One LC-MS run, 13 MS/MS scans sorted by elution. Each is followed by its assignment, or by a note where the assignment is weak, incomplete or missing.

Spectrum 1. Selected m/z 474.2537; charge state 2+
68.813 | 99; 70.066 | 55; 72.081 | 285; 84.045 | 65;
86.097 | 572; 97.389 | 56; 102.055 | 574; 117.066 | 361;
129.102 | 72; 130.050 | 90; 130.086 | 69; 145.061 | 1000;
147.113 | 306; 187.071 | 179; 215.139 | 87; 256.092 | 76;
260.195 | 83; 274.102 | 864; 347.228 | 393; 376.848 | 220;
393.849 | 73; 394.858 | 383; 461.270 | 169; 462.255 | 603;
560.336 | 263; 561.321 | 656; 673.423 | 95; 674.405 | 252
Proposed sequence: SGEIVN[Deamidated]SIK
Chance of being right: 98%
Modified residues: deamidation on N6 | Residues the ladder does not order: S1-G2
Peak annotations:
m/z 72.081: V immonium
m/z 84.045: E-H2O immonium
m/z 86.097: L/I immonium
m/z 102.055: E immonium
m/z 117.066: a(2)
m/z 129.102: y(1)-H2O
m/z 130.086: y(1)-NH3
m/z 145.061: b(2)
m/z 147.113: y(1)
m/z 187.071: internal GE
m/z 256.092: b(3)-H2O
m/z 260.195: y(2)
m/z 274.102: b(3)
m/z 347.228: y(3)
m/z 462.255: y(4)
m/z 561.321: y(5)
m/z 674.405: y(6)

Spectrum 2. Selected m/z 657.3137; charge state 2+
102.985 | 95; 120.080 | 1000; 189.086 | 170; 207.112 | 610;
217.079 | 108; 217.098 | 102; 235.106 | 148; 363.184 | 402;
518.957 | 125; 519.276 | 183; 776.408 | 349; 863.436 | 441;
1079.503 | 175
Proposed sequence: FSSESGSIGVSEK
Chance of being right: 90%
Modified residues: none | Residues the ladder does not order: F1-S2, S3-E4, G6-I8, G9-V10, S11-K13
Peak annotations:
m/z 120.080: F immonium
m/z 189.086: internal SE-CO
m/z 207.112: a(2)
m/z 217.079: internal SE
m/z 217.098: b(2)-H2O
m/z 235.106: b(2)
m/z 363.184: y(3)
m/z 519.276: y(5)
m/z 776.408: y(8)
m/z 863.436: y(9)
m/z 1079.503: y(11)

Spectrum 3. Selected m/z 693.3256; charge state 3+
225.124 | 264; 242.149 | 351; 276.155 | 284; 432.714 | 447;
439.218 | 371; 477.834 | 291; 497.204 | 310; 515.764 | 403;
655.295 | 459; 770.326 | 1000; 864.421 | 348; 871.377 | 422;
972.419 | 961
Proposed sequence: IQEIHDQLETTN[Deamidated]SEYEK
Chance of being right: 99%
Modified residues: deamidation on N12 | Residues the ladder does not order: I1-Q2, E3-Q7, L8-E9, S13-E14, E16-K17
Peak annotations:
m/z 225.124: b(2)-NH3
m/z 242.149: b(2)
m/z 276.155: y(2)
m/z 432.714: b(7)^2
m/z 439.218: y(3)
m/z 655.295: y(5)
m/z 770.326: y(6)
m/z 864.421: b(7)
m/z 871.377: y(7)
m/z 972.419: y(8)

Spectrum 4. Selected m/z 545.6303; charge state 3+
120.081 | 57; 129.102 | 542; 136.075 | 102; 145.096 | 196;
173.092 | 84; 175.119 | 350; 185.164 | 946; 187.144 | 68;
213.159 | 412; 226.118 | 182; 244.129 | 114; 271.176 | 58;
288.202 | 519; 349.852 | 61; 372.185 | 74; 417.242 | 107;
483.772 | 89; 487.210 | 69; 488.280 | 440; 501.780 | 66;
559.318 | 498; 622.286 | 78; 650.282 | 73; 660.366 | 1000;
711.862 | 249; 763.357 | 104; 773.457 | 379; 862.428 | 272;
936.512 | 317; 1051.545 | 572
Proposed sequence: VLAGDKN[Deamidated]YITAAELR
Chance of being right: 95%
Modified residues: deamidation on N7 | Residues the ladder does not order: V1-L2, A3-K6
Peak annotations:
m/z 136.075: Y immonium
m/z 145.096: internal TA-CO
m/z 173.092: internal TA
m/z 175.119: y(1)
m/z 185.164: a(2)
m/z 213.159: b(2)
m/z 244.129: internal DK
m/z 271.176: y(2)-NH3
m/z 288.202: y(2)
m/z 372.185: internal AGDK
m/z 417.242: y(3)
m/z 488.280: y(4)
m/z 559.318: y(5)
m/z 660.366: y(6)
m/z 711.862: y(13)^2
m/z 862.428: b(8)
m/z 936.512: y(8)
m/z 1051.545: y(9)

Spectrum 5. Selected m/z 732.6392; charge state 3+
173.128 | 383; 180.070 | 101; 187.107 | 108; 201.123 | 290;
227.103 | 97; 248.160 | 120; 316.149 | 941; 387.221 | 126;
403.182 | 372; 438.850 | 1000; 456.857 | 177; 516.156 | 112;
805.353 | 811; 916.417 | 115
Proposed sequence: SLDVPESESDDSEPDESETK as its M+1 isotope
Chance of being right: 60%
Peak annotations:
m/z 173.128: a(2)
m/z 201.123: b(2)
m/z 227.103: internal PE
m/z 248.160: y(2)
m/z 316.149: b(3)
m/z 403.182: y(7)^2
m/z 805.353: y(7)

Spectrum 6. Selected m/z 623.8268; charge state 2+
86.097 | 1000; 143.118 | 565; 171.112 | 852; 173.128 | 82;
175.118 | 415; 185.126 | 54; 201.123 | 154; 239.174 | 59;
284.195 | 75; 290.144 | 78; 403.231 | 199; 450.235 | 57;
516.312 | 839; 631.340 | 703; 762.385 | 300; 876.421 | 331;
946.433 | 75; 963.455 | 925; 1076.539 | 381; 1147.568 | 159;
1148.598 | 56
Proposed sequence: VALSNMN[Deamidated]LIDR
Chance of being right: 99%
Modified residues: deamidation on N7 | Residues the ladder does not order: none
Peak annotations:
m/z 86.097: L/I immonium
m/z 143.118: a(2)
m/z 171.112: b(2)
m/z 173.128: internal LS-CO
m/z 175.118: y(1)
m/z 185.126: internal AL
m/z 201.123: internal LS
m/z 284.195: b(3)
m/z 290.144: y(2)
m/z 403.231: y(3)
m/z 516.312: y(4)
m/z 631.340: y(5)
m/z 762.385: y(6)
m/z 876.421: y(7)
m/z 946.433: y(8)-NH3
m/z 963.455: y(8)
m/z 1076.539: y(9)
m/z 1147.568: y(10)

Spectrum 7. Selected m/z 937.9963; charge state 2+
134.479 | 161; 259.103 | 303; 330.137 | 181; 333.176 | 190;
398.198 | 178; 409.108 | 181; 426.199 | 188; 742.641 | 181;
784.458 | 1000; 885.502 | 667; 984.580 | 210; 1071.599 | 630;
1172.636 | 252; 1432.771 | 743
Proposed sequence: LASGNPYTSVTPQIIN[Deamidated]AK
Chance of being right: 85%
Modified residues: deamidation on N16 | Residues the ladder does not order: L1-N5, P6-Y7, P12-I15, N16-K18
Peak annotations:
m/z 259.103: internal SGN
m/z 330.137: internal ASGN
m/z 333.176: y(3)
m/z 426.199: b(5)-NH3
m/z 784.458: y(7)
m/z 885.502: y(8)
m/z 984.580: y(9)
m/z 1071.599: y(10)
m/z 1172.636: y(11)
m/z 1432.771: y(13)

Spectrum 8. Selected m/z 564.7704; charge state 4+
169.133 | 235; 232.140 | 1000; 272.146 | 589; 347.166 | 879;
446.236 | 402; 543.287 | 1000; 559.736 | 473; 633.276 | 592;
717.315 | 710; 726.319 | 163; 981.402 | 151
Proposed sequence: SSTKEDDAFHFVSYVPVN[Deamidated]GR
Chance of being right: 90%
Modified residues: deamidation on N18 | Residues the ladder does not order: S1-F9, V12-S13, Y14-V15, G19-R20
Peak annotations:
m/z 232.140: y(2)
m/z 272.146: y(5)^2
m/z 347.166: y(3)
m/z 446.236: y(4)
m/z 543.287: y(5)
m/z 559.736: b(10)^2
m/z 633.276: b(11)^2
m/z 717.315: b(13)-H2O^2
m/z 726.319: b(13)^2
m/z 981.402: b(9)

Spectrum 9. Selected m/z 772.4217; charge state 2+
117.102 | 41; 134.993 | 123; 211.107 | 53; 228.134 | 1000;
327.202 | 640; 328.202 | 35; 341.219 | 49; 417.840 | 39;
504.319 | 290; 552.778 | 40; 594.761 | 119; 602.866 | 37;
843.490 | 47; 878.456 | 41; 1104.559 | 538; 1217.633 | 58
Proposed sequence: VQVLPESGETPLFK
Chance of being right: 90%
Modified residues: none | Residues the ladder does not order: V1-Q2, P5-E6, S7-T10, P11-K14
Peak annotations:
m/z 211.107: b(2)-NH3
m/z 228.134: b(2)
m/z 327.202: b(3)
m/z 341.219: internal QVL
m/z 504.319: y(4)
m/z 552.778: y(10)^2
m/z 878.456: y(8)
m/z 1104.559: y(10)
m/z 1217.633: y(11)

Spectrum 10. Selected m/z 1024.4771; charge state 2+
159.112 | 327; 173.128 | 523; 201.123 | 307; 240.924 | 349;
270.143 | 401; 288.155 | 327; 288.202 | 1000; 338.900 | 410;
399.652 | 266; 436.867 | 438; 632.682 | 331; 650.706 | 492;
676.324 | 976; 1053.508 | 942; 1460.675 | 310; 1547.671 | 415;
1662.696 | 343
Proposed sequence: SISVNSDYETYLSADDLR
Chance of being right: 90%
Modified residues: none | Residues the ladder does not order: S1-I2, V4-N5, S6-E9, T10-L12, S13-D16, L17-R18
Peak annotations:
m/z 173.128: a(2)
m/z 201.123: b(2)
m/z 270.143: b(3)-H2O
m/z 288.155: b(3)
m/z 288.202: y(2)
m/z 676.324: y(6)
m/z 1053.508: y(9)
m/z 1547.671: y(13)

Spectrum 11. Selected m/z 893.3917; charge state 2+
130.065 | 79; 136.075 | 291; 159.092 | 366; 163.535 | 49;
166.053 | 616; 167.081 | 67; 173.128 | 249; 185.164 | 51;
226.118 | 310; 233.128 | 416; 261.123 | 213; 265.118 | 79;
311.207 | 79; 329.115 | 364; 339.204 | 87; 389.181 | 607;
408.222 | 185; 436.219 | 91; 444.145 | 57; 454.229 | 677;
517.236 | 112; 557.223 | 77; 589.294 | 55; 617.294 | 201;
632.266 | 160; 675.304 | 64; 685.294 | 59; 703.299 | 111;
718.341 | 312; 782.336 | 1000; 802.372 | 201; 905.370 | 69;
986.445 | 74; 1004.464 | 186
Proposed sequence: MAPYQGADAVPGALDYM[Oxidation]
Chance of being right: 90%
Modified residues: oxidation on M17 | Residues the ladder does not order: M1-A9, G12-A13
Peak annotations:
m/z 136.075: Y immonium
m/z 166.053: y(1)
m/z 226.118: internal PGA
m/z 265.118: y(2)-CH4SO
m/z 329.115: y(2)
m/z 339.204: internal PGAL
m/z 389.181: internal PYQ
m/z 444.145: y(3)
m/z 454.229: internal PGALD
m/z 517.236: internal PYQGA
m/z 557.223: y(4)
m/z 617.294: internal PGALDY
m/z 632.266: internal PYQGAD
m/z 685.294: y(6)
m/z 718.341: y(7)-CH4SO
m/z 782.336: y(7)
m/z 905.370: b(9)
m/z 986.445: b(10)-H2O
m/z 1004.464: b(10)

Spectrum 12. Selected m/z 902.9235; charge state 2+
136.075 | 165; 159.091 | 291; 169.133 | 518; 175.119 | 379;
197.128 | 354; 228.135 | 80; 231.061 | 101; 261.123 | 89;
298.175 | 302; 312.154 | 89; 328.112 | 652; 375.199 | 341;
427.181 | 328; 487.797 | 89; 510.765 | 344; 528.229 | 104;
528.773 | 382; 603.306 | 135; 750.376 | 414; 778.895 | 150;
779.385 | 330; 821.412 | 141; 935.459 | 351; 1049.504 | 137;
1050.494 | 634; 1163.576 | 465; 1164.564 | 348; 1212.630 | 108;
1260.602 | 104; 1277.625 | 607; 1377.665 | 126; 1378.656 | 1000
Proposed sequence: DDPVTNLN[Deamidated]NAFEVAER
Chance of being right: 95%
Modified residues: deamidation on N8 | Residues the ladder does not order: E12-V13, A14-E15
Peak annotations:
m/z 169.133: internal PV-CO
m/z 175.119: y(1)
m/z 197.128: internal PV
m/z 228.135: internal NL
m/z 231.061: b(2)
m/z 298.175: internal PVT
m/z 312.154: internal DPV
m/z 328.112: b(3)
m/z 375.199: y(3)
m/z 427.181: b(4)
m/z 528.229: b(5)
m/z 603.306: y(5)
m/z 750.376: y(6)
m/z 778.895: y(14)-H2O^2
m/z 779.385: y(14)-NH3^2
m/z 821.412: y(7)
m/z 935.459: y(8)
m/z 1050.494: y(9)
m/z 1163.576: y(10)
m/z 1277.625: y(11)
m/z 1378.656: y(12)

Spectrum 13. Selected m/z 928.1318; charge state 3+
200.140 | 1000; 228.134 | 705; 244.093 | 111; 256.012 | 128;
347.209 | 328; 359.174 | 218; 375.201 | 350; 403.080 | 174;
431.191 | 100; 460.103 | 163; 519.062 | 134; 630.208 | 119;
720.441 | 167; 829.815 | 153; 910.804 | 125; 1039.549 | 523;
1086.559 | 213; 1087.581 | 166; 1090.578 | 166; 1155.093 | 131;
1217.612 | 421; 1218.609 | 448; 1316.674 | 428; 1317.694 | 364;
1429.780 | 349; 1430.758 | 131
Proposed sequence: NLMNETPTSYSLLVMHNDVVYAIR as its M+2 isotope
Chance of being right: 90%
Modified residues: none | Residues the ladder does not order: N1-L2, N4-T6, P7-L12, H16-D18, V19-R24
Peak annotations:
m/z 200.140: a(2)
m/z 228.134: b(2)
m/z 244.093: internal NE
m/z 359.174: b(3)
m/z 720.441: y(6)
m/z 1039.549: y(18)^2
m/z 1086.559: y(9)
m/z 1217.612: y(10)
m/z 1218.609: y(10) 13C
m/z 1316.674: y(11)
m/z 1429.780: y(12)

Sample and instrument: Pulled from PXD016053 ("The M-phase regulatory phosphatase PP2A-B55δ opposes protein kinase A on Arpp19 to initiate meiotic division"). The sample was prepared from Xenopus laevis. The study asks which phosphatase dephosphorylates Arpp19 at serine 109 to release Xenopus oocytes from prophase arrest in response to progesterone, and identifies PP2A-B55δ. Proteomic analysis by LC-MS/MS was used in support of this work. The digesting enzyme was trypsin. The data come from Q Exactive Plus.